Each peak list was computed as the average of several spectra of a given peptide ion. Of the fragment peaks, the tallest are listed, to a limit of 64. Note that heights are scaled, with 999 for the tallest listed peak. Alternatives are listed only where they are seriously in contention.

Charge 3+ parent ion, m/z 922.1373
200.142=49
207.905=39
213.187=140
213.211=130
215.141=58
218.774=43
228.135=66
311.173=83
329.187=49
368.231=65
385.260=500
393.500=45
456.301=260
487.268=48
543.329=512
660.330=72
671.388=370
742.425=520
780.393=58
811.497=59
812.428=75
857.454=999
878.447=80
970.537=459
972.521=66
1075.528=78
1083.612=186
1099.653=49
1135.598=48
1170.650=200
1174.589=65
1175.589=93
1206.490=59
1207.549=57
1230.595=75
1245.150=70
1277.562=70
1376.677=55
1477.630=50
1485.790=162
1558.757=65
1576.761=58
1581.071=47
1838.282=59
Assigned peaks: y3+ +PLR (385.260) | y4+ +A (456.301) | y5+ +S (543.329) | y6+ +Q (671.388) | y7+ +A (742.425) | y8+ +D (857.454) | y9+ +L (970.537) | y10+ +L (1083.612) | y11+ +S (1170.650) | y14+ +SDI (1485.790) | b3+ +VAG (228.135) | b4+ +T (329.187) | b8+ (878.447) | y3-NH3+ (368.231) | b4-H2O+ (311.173) | b6-H2O+ (660.330) | b15-H2O+ (1576.761) | a3+ (200.142)
Rank 1: VAGTWYSLAM[+57.0215]AASDISLLDAQSAPLR
Assignment confidence: 98%
Close rivals: nothing close
Molecular formula: C122H194N32O39S
Calculated mass: 2763.3902 Da
Bond coverage: 13 of 25
Order not fixed by the main ion series: V1-G3, W5-L8, A9-A12, S13-I15, P24-R26

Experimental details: The sample was taken from Escherichia coli. Fragmentation mode: HCD.